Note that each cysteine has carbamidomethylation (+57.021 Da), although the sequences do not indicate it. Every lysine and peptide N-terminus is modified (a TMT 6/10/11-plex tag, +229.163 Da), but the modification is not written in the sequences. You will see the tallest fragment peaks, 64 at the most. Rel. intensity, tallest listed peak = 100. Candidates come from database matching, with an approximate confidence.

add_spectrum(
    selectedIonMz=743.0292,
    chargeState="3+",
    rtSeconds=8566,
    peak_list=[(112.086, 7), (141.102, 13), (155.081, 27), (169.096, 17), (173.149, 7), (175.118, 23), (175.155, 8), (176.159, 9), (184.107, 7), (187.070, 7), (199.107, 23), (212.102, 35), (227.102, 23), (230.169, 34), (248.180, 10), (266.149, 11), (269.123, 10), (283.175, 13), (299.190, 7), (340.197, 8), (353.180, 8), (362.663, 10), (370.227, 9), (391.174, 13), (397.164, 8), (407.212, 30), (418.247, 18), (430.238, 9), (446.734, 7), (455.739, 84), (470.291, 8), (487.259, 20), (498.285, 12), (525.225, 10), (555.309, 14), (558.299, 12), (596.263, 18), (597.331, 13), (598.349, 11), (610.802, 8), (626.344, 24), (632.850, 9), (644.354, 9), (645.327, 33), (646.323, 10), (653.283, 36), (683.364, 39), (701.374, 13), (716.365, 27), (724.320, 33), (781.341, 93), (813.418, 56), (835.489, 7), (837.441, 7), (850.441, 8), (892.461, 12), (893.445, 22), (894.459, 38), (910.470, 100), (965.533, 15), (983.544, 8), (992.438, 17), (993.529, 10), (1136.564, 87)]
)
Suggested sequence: S[Phospho]AGAGAGPGGVPEPPASAGPASR (99%)
Mods: phosphorylation on S1 | Molecular formula: C88[13C]4H149N27[15N]O34P | Calculated mass: 2226.0633 Da | Error: +1.1 ppm | Matched intensity: 82% | Protein: Uncharacterized protein (CHLRE_01g019900v5, A0A2K3E5Z8) | Residues: 244-266 | Protein's organism: Chlamydomonas reinhardtii | Observed mass: 2226.066 Da | Residues the ladder does not order: A2-G3, P8-G10, P12-E13, P20-S22
Fragment annotation: 112.086 [imm(R-NH3)]; 141.102 [internal PA-CO]; 155.081 [internal GP]; 169.096 [internal PA]; 175.118 [y1+]; 199.107 [internal PE-CO]; 212.102 [internal GPG]; 227.102 [internal PE]; 230.169 [whole tag]; 266.149 [internal PPA]; 269.123 [internal GPGG]; 353.180 [internal PPAS]; 370.227 [b2-H3PO4+]; 397.164 [b1+]; 407.212 [y9++]; 430.238 [y4+]; 446.734 [y10-H2O++]; 455.739 [y10++]; 487.259 [y5+]; 498.285 [b4-H3PO4+]; 525.225 [b3+]; 555.309 [b5-H3PO4+]; 558.299 [y6+]; 596.263 [b4+]; 626.344 [b6-H3PO4+]; 645.327 [y7+]; 653.283 [b5+]; 683.364 [b7-H3PO4+]; 716.365 [y8+]; 724.320 [b6+]; 781.341 [b7+]; 813.418 [y9+]; 837.441 [b9-H3PO4+]; 892.461 [y10-H2O+]; 893.445 [y10-NH3+]; 894.459 [b10-H3PO4+]; 910.470 [y10+]; 992.438 [b10+]; 993.529 [b11-H3PO4+]; 1136.564 [y12+]

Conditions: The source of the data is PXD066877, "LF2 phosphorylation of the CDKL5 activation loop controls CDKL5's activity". Organism of origin: Chlamydomonas reinhardtii. The sample: method: TMT 6-plex, Q Exactive Plus. Proteins were proteolysed with trypsin. The experiment used HCD for fragmentation.